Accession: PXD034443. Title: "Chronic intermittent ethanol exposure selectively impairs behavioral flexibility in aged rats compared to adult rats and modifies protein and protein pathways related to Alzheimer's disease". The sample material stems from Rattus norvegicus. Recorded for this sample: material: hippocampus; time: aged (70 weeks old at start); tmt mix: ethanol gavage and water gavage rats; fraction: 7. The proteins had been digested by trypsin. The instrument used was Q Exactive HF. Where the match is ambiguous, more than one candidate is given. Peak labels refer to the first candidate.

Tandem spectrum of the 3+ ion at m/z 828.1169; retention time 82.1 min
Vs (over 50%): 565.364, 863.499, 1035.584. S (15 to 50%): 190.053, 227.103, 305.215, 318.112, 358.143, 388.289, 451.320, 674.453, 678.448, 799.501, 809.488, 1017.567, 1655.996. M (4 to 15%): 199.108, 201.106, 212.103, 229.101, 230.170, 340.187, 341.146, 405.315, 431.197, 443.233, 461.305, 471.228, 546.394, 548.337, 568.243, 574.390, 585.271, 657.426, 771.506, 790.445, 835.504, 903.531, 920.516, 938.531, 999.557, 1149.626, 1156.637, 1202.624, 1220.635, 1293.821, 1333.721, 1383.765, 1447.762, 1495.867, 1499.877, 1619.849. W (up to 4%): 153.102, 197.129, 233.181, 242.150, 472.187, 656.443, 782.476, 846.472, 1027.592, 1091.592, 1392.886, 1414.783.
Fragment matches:
mz,ion
190.053,b1
199.108,int PE-CO
201.106,int PM-CO
212.103,int NP
227.103,int PE
229.101,int PM
242.150,int QL
305.215,tag ion
318.112,b2
341.146,int NPE
358.143,int PME
431.197,b3
451.320,y1
471.228,int PMEI
472.187,int NPEM
546.394,int LK(+304.21)
548.337,y2-NH3
565.364,y2
585.271,int PMEIN
674.453,int QLK(+304.21)
678.448,y3
771.506,int QLK(+304.21)P
790.445,int K(+304.21)PME
799.501,b4-CH4SO
809.488,y4
835.504,a4
846.472,b4-NH3
863.499,b4
920.516,y5-H2O
938.531,y5
1017.567,y6-H2O
1027.592,b6-CH4SO
1035.584,y6
1091.592,b6
1149.626,y7
1156.637,b7-CH4SO
1202.624,b7-H2O
1220.635,b7
1333.721,b8
1383.765,b9-CH4SO
1447.762,b9
1619.849,y11
Candidate peptides:
  (+42.01)-M(+15.99)QLK(+304.21)PMEINPEMLNK(+304.21) (confidence 0.99)
Modifications: acetylation on the N-terminus, oxidation on M1, a TMTpro tag on K4 and a TMTpro tag on K15
Elemental formula: C96[13C]14H186N22[15N]4O31S3
Intensity explained: 81%
Cleavages seen: 13 of 14
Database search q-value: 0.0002
Observed mass: 2481.329 Da
Order not shown by the fragments: P5-M6